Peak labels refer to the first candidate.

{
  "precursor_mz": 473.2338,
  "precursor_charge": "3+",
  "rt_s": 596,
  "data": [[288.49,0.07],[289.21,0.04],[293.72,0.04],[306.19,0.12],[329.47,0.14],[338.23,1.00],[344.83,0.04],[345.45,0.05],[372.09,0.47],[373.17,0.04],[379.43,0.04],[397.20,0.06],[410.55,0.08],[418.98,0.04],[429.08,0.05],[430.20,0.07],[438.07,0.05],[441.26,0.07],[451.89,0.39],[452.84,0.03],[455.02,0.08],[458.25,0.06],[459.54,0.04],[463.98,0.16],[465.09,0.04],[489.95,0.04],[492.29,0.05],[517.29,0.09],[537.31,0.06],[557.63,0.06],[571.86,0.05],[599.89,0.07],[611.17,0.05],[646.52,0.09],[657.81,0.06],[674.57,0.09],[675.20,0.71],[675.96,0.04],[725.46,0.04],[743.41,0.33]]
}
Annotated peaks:
mz,ion
517.29,y5
646.52,y6
743.41,y7
372.09,y7++
675.20,b5
338.23,b5++
537.31,b9++
Candidates: {"M[Oxidation]RKQDPEGDLGR": 0.99}
Precursor error: +1.1 ppm; Share of listed intensity explained: 54%; Bonds covered: 4 of 11; From protein: LytR family transcriptional attenuator (C8U37_102135, A0A2T5IQC6); Protein positions: 216-227; Protein's organism: Trichococcus patagoniensis; Neutral mass: 1416.680 Da; Order not fixed by the main ion series: M1-D5, G8-D9, L10-R12

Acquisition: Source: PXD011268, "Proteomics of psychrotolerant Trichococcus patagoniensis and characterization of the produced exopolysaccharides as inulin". Origin (species): Trichococcus patagoniensis. The sample: strain: DSM 18806T; material: cells; treatment: growth at 30 °C; extract: French press lysate, in-gel tryptic digest; fraction: gel slice a. Proteins were subjected to digestion with trypsin. Instrument: LTQ Orbitrap, CID. Low-resolution MS/MS; allow 0.5 m/z on fragment masses.